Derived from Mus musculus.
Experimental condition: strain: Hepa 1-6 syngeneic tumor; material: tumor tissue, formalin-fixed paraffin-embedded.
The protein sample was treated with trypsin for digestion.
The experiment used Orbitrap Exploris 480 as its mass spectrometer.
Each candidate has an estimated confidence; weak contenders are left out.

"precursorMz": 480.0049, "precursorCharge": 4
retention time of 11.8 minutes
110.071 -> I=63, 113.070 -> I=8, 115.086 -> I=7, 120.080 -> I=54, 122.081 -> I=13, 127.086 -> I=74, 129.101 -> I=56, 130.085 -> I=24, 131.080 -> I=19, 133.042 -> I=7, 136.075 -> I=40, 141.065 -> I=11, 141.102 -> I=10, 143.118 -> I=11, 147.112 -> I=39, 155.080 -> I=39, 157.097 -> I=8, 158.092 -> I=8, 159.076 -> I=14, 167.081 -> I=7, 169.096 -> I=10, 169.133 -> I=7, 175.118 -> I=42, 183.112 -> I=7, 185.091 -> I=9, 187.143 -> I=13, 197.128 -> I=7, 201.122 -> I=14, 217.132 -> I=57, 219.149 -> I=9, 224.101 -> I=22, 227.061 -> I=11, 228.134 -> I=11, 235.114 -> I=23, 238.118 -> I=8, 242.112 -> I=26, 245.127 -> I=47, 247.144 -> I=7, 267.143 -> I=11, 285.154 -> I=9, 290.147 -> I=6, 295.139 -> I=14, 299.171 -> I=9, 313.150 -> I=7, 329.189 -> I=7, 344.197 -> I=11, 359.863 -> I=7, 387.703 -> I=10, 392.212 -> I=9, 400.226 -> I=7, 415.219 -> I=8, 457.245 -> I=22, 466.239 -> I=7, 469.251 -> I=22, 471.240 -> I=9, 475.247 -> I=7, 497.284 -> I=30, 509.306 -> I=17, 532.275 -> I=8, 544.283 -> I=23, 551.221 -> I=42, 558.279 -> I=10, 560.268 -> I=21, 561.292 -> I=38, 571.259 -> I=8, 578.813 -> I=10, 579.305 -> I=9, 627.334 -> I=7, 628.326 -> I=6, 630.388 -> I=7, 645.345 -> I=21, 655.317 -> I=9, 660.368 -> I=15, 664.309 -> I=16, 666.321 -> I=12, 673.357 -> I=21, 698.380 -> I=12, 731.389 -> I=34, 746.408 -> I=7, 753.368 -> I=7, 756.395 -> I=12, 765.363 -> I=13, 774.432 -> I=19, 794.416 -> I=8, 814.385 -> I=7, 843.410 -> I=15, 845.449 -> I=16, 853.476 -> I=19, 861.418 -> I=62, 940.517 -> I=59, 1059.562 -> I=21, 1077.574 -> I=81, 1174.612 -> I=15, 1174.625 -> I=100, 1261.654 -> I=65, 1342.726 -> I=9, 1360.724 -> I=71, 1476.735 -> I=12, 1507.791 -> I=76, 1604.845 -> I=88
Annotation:
147.112  y1
509.306  y5
853.476  y8
940.517  y9
1077.574  y10
359.863  y10+++
1174.625  y11
392.212  y11+++
1261.654  y12
1360.724  y13
1507.791  y14
1604.845  y15
155.080  b2
242.112  b3
313.150  b4
753.368  b15++
129.101  y1-H2O
130.085  y1-NH3
201.122  y2-NH3
1059.562  y10-H2O
578.813  y11-H2O++
579.305  y11-NH3++
794.416  y15-NH3++
224.101  b3-H2O
295.139  b4-H2O
127.086  a2
285.154  a4
131.080  int SA-CO
141.065  int SA-H2O
141.102  int AP-CO
157.097  int PS-CO
159.076  int SA
167.081  int PS-H2O
169.096  int AP
185.091  int PS
217.132  int PF-CO
219.149  int FV-CO
245.127  int PF
247.144  int FV
344.197  int PFV
110.071  imm H
120.080  imm F
Suggested sequence: GPSAPFVSPHSSTRPPPAK (prob. 0.99)
Elemental formula: C86H133N25O25; Calculated mass: 1915.9904 Da; Precursor mass error: +0.0 ppm; Explained intensity: 60%; Cleavages seen: 13 of 18; Neutral mass: 1915.990 Da; Residues whose order the peaks leave open: G1-P2, S12-R14, P16-A18